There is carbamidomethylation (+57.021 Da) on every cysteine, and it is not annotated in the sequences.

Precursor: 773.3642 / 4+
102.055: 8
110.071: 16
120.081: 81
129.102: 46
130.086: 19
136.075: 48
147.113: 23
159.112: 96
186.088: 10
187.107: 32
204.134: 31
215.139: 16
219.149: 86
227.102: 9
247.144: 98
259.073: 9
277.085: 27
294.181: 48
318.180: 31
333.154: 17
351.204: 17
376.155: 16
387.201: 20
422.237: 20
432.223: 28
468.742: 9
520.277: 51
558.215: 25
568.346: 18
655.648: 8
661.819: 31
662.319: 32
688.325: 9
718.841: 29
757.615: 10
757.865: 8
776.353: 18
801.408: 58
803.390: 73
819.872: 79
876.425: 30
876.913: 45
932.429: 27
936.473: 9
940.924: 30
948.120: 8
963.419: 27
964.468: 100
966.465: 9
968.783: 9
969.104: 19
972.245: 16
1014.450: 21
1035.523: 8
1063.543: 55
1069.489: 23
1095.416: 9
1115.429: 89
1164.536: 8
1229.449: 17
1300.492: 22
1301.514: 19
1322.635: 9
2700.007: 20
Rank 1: SVESRELYVM(ox)EISDNPGVHEPGEPEFK
Conf.: very strong, 99%
Runners-up: nothing close
Molecular formula: C134H204N34O48S; Monoisotopic mass: 3089.4288 Da; Error: -0.4 ppm; Precursor neutral mass: 3089.428 Da; Residues the ladder does not order: S1-V2, E3-E6, P16-V18, P21-E23, P24-E25
Peaks accounted for: 102.055 is Imm-E, 110.071 is Imm-H, 120.081 is Imm-F, 129.102 is y(1)-H2O, 130.086 is y(1)-NH3, 136.075 is Imm-Y, 147.113 is y(1), 159.112 is a(2), 187.107 is b(2), 227.102 is int. EP, 259.073 is int. M(ox)E-H2O, 277.085 is int. M(ox)E, 294.181 is y(2), 376.155 is int. VM(ox)E, 520.277 is y(4), 661.819 is y(12)^2+, 662.319 is y(12)^2+ iso1, 688.325 is b(6), 718.841 is y(13)^2+, 776.353 is y(14)^2+, 801.408 is b(7), 803.390 is y(7), 819.872 is y(15)^2+, 876.425 is y(16)^2+, 932.429 is y(8), 936.473 is a(8), 940.924 is y(17)^2+, 964.468 is b(8), 968.783 is y(25)^3+, 1014.450 is y(18)^2+, 1063.543 is b(9), 1069.489 is y(9), 1322.635 is y(12)

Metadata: Sample origin: Homo sapiens. Experimental condition: method: Q Exactive, LC-MS/MS. Cleaved with trypsin. Fragmentation = HCD.